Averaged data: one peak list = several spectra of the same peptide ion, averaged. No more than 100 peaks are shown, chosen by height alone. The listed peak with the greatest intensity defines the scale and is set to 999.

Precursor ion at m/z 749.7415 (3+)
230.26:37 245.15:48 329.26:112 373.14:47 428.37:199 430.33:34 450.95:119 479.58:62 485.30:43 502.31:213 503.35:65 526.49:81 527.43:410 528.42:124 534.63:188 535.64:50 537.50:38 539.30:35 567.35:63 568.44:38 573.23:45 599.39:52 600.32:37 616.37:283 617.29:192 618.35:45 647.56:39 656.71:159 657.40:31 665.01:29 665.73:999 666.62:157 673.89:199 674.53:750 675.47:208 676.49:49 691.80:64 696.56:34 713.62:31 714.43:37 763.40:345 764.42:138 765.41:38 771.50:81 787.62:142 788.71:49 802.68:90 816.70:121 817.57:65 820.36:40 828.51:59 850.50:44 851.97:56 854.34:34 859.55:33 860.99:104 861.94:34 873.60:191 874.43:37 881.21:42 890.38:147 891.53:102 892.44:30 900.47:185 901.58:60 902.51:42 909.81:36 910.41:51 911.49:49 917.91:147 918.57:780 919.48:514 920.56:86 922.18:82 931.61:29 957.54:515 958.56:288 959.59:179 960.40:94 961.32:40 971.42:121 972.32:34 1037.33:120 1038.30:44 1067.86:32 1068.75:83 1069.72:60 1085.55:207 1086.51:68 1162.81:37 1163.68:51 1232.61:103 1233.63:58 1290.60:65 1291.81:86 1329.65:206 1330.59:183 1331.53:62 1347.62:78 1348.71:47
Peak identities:
329.26 → b1
428.37 → b2
450.95 → y7^2+
485.30 → y4-17
502.31 → y4
503.35 → y4 isotope
527.43 → b3
528.42 → b3 isotope
616.37 → y5
665.73 → y11^2+ or b10-18^2+
674.53 → b10^2+ or b4
763.40 → y6
764.42 → y6 isotope
771.50 → b5
787.62 → y13^2+
816.70 → b12^2+
860.99 → y14^2+
873.60 → b13^2+
900.47 → y7
901.58 → y7 isotope
910.41 → y15^2+
918.57 → b6
919.48 → b6 isotope
922.18 → b14^2+
957.54 → y8
958.56 → y8 isotope
971.42 → b15^2+
1037.33 → b16^2+
1085.55 → y9
1086.51 → y9 isotope
1162.81 → b8
1232.61 → y10
1233.63 → y10 isotope
1329.65 → y11
1330.59 → y11 isotope
First choice: (tmt)-VVVFPFPFQGHFNPVMR, probability 0.99
Intensity explained: 65% | Backbone bonds with an ion: 16 of 16 | Order taken from the database: none

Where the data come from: The sample derives from Zea mays. Acquired with CID fragmentation. Fragment tolerance: 0.5 m/z.